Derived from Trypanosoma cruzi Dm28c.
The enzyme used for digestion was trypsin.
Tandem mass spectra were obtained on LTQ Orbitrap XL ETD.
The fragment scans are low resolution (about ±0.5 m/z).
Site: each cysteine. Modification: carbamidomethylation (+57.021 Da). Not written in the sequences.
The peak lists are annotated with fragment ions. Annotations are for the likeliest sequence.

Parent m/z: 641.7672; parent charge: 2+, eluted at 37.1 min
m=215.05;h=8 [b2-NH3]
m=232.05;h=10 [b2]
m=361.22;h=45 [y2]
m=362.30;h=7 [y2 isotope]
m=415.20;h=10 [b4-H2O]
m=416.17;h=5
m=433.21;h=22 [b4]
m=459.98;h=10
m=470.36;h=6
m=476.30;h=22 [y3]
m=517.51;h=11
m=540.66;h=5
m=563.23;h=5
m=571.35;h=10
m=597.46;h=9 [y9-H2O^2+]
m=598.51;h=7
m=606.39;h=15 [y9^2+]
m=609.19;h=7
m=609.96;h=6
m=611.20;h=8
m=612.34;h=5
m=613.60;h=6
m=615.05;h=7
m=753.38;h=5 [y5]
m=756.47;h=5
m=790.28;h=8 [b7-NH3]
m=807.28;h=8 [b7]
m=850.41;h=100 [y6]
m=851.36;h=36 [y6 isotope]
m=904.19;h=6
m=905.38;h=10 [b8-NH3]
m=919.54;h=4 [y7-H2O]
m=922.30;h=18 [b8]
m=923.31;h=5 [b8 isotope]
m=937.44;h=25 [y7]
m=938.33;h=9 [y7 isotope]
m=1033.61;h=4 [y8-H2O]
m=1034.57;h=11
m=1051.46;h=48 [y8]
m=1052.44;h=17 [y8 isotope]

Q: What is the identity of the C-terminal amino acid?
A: Arginine, R.

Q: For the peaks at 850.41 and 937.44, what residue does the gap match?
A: The match is serine (S): gap 87.03, residue mass 87.03.

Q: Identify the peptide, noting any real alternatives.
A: ACNSPNYDWR
How sure: 99%

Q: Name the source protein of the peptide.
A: Putative amastin (C3747_89g143, A0A2V2WK08), residues 58 to 67 (shared; other genes: 1).

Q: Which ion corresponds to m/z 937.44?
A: The signal at m/z 937.44 is annotated y7: the last 7 residues (SPNYDWR), charge 1+.

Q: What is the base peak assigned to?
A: The peak at m/z 850.41 belongs to y6, i.e. the last 6 residues (PNYDWR), charge 1+.

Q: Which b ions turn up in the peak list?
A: b2, b4, b7 and b8.